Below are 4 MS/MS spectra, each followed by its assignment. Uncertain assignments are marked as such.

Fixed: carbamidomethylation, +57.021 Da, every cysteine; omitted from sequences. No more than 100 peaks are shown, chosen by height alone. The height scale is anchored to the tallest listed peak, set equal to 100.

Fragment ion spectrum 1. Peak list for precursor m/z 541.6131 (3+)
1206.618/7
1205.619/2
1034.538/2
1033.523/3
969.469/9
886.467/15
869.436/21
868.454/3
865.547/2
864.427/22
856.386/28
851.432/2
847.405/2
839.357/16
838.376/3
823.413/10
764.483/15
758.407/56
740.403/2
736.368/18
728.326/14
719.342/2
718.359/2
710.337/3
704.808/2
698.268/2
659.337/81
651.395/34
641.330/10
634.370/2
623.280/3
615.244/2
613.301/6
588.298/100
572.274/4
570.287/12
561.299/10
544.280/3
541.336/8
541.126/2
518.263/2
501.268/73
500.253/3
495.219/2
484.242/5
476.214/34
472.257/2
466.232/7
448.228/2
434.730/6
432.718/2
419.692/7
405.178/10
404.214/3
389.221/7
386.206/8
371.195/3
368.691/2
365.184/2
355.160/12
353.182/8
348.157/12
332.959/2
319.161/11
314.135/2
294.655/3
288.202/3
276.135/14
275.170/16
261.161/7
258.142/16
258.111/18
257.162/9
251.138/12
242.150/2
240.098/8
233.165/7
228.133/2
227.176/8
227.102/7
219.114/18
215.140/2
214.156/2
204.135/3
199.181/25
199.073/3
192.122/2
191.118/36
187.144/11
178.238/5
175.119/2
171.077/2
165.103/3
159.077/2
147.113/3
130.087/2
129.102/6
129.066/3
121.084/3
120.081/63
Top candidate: AFEQIFQVASPEQK picked at isotope +1
Assignment confidence: 99%
Alternatives: none
Formula: C74H112N18O23; Monoisotopic mass: 1620.8148 Da; Intensity explained: 72%; Backbone bonds with an ion: 12 of 13; Precursor neutral mass: 1621.817 Da (M+1 peak); Residues whose order the peaks leave open: A1-F2
Interpreted peaks:
147.113  y1
275.170  y2
404.214  y3
501.268  y4
251.138  y4^2+
588.298  y5
294.655  y5^2+
659.337  y6
758.407  y7
886.467  y8
1033.523  y9
219.114  b2
348.157  b3
476.214  b4
736.368  b6
864.427  b7
129.102  y1-H2O
130.087  y1-NH3
257.162  y2-H2O
258.142  y2-NH3
386.206  y3-H2O
484.242  y4-NH3
570.287  y5-H2O
641.330  y6-H2O
740.403  y7-H2O
371.195  y7-NH3^2+
868.454  y8-H2O
869.436  y8-NH3
434.730  y8-H2O^2+
572.274  b5-NH3
718.359  b6-H2O
719.342  b6-NH3
847.405  b7-NH3
191.118  a2
159.077  int(AS)
214.156  int(QI-CO)
227.102  int(PE)
228.133  int(QV)
233.165  int(IF-CO)
240.098  int(EQ-H2O)
242.150  int(QI)
258.111  int(EQ)
261.161  int(IF)
276.135  int(FQ)
314.135  int(SPE)
355.160  int(PEQ)
389.221  int(QIF)
405.178  int(FEQ)
518.263  int(FEQI)
120.081  Imm-F
121.084  Imm-F iso1
192.122  a2 iso1

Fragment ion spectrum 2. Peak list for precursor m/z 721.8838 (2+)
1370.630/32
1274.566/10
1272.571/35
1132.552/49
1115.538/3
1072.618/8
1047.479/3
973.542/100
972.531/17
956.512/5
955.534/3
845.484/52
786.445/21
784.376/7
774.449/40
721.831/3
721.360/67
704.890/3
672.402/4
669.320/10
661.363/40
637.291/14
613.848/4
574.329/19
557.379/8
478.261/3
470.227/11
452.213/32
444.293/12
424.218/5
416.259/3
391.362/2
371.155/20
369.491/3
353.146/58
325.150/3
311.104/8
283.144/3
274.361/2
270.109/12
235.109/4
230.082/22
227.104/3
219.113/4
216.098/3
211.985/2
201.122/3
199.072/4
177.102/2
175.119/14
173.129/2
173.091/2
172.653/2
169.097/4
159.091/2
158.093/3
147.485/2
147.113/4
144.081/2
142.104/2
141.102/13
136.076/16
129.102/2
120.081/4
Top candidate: TN[Ammonia-loss]ATVQALSGTGALR
Assignment confidence: 65%
Alternatives: none
Precursor neutral mass: 1441.753 Da
Interpreted peaks:
175.119  y1
416.259  y4
574.329  y6
661.363  y7
774.449  y8
845.484  y9
973.542  y10
1072.618  y11
199.072  b2
270.109  b3
371.155  b4
470.227  b5
669.320  b7
158.093  y1-NH3
955.534  y10-H2O
956.512  y10-NH3
613.848  y13-H2O^2+
353.146  b4-H2O
452.213  b5-H2O
173.091  int(AT)
173.129  int(TV-CO)
201.122  int(TV)
216.098  int(GTG)

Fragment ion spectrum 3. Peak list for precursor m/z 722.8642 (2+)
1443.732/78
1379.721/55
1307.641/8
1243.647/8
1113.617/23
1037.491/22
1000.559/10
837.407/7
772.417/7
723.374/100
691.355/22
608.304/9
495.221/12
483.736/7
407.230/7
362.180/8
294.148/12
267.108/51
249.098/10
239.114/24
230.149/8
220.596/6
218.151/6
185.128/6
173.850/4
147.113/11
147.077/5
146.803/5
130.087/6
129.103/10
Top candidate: HELDITQEALM[Oxidation]K picked at isotope +1
Assignment confidence: 99%
Alternatives: none
Formula: C61H102N16O22S; Monoisotopic mass: 1442.7075 Da; Intensity explained: 44%; Backbone bonds with an ion: 8 of 11; Precursor neutral mass: 1443.714 Da (M+1 peak); Residues whose order the peaks leave open: H1-E2, L3-D4, T6-Q7
Interpreted peaks:
147.113  y1
294.148  y2
407.230  y3
267.108  b2
495.221  b4
608.304  b5
837.407  b7
483.736  b8^2+
1037.491  b9
129.103  y1-H2O
130.087  y1-NH3
230.149  y2-CH4SO
772.417  y7-CH4SO
1113.617  y10-CH4SO
249.098  b2-H2O
362.180  b3-H2O
239.114  a2
185.128  int(AL)

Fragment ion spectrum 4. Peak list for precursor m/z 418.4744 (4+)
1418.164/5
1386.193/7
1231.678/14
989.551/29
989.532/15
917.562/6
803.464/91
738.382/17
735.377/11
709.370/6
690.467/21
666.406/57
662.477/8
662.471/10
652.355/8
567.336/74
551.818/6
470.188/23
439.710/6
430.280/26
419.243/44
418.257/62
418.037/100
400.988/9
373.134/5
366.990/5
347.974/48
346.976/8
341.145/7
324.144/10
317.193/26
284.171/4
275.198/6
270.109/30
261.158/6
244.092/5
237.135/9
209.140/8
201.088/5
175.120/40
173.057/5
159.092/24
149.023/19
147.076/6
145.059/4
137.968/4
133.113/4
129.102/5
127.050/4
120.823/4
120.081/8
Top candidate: VPGDAELWHVHLAAR
Assignment confidence: 99%
Alternatives: none
Formula: C76H115N23O20; Monoisotopic mass: 1669.8689 Da; Intensity explained: 52%; Backbone bonds with an ion: 10 of 14; Precursor neutral mass: 1669.868 Da; Residues whose order the peaks leave open: V1-G3, D4-A5
Interpreted peaks:
175.120  y1
317.193  y3
430.280  y4
567.336  y5
284.171  y5^2+
666.406  y6
803.464  y7
989.551  y8
551.818  y9^2+
1231.678  y10
709.370  y12^2+
173.057  int(GD)
201.088  int(AE)
209.140  int(HV-CO)
237.135  int(HV)
244.092  int(GDA)
270.109  int(PGD)
324.144  int(WH)
341.145  int(PGDA)
373.134  int(GDAE)
470.188  int(PGDAE)
159.092  Imm-W

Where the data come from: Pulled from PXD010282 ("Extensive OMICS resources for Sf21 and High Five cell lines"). The study's record names Spodoptera frugiperda and Trichoplusia ni. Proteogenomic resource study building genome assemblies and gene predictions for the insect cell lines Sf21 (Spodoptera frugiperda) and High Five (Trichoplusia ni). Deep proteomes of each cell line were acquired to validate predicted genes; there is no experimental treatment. The digest was prepared with trypsin. The software merged each recognised isotope cluster into one peak at charge 1.